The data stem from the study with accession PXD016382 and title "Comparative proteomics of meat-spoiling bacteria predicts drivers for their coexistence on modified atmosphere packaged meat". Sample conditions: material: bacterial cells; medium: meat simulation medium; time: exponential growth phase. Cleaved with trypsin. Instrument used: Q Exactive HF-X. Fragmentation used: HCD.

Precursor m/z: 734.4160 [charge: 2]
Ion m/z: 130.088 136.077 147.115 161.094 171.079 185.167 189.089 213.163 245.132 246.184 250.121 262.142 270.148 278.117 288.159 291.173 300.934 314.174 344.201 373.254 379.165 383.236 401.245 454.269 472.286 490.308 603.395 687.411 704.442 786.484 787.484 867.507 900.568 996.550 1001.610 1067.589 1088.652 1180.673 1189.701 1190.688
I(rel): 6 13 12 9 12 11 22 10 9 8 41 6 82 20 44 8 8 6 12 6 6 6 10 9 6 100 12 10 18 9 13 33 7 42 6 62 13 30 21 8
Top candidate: TSVLAEYTLPFVK [secure]
Modified residues: none; Chemical formula: C70H110N14O20; Precursor mass error: +10.5 ppm; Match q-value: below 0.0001; Measured neutral mass: 1466.817 Da; Residues whose order the peaks leave open: T1-S2, P10-F11
Peak annotations: y1 (147.115), y2 (246.184), y4 (490.308), y5 (603.395), y6 (704.442), y7 (867.507), y8 (996.550), y9 (1067.589), y10 (1180.673), b2 (189.089), b3 (288.159), b4 (401.245), b5 (472.286), y1-NH3 (130.088), y6-NH3 (687.411), b2-H2O (171.079), b3-H2O (270.148), b4-H2O (383.236), b5-H2O (454.269), a2 (161.094), int VL-CO (185.167), int VL (213.163), int PF (245.132), int LAE (314.174), int PFV (344.201), Y immonium (136.077)